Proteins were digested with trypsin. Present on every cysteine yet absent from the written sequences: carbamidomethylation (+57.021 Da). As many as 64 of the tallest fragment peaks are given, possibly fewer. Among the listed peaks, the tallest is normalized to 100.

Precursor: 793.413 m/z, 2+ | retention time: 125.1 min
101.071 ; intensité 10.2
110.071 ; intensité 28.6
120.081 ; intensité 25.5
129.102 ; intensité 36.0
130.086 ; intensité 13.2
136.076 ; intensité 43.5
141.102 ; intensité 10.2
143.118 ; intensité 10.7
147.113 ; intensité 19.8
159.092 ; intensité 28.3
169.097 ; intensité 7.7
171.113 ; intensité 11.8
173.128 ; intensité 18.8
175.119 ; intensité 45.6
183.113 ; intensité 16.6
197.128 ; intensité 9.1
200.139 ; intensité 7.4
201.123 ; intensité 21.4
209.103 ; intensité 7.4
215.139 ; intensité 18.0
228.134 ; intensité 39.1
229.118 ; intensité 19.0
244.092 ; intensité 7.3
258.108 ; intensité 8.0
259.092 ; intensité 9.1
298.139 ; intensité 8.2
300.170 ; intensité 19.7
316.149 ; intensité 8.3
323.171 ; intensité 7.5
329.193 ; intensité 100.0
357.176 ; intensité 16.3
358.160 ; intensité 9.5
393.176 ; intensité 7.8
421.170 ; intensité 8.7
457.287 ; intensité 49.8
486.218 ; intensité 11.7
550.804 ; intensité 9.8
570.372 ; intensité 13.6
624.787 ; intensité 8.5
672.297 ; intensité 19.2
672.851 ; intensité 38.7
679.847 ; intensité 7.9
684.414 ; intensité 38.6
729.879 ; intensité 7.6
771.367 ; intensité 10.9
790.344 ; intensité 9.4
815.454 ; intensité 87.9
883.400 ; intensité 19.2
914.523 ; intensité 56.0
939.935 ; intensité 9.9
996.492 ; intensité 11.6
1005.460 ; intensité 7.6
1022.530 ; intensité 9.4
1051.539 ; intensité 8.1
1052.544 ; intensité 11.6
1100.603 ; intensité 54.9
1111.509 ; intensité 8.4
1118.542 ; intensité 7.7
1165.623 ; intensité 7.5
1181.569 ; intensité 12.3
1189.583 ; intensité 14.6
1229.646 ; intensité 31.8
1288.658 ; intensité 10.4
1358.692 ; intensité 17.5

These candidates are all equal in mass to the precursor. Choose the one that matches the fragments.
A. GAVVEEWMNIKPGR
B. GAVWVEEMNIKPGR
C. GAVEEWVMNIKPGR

GAVEEWVMNIKPGR, labeled C.

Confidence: confident
Interpreted peaks: {"101.071": "a_2", "143.118": "internal AV-CO", "159.092": "Imm-W", "171.113": "internal AV", "175.119": "y_1", "200.139": "a_3", "201.123": "internal VE-CO", "228.134": "b_3", "229.118": "internal VE", "259.092": "internal EE", "329.193": "y_3", "357.176": "b_4", "358.160": "internal VEE", "457.287": "y_4", "486.218": "b_5", "550.804": "y_9++", "570.372": "y_5", "672.297": "b_6", "679.847": "y_11++", "684.414": "y_6", "771.367": "b_7", "815.454": "y_7", "914.523": "y_8", "1100.603": "y_9", "1229.646": "y_10", "1358.692": "y_11"}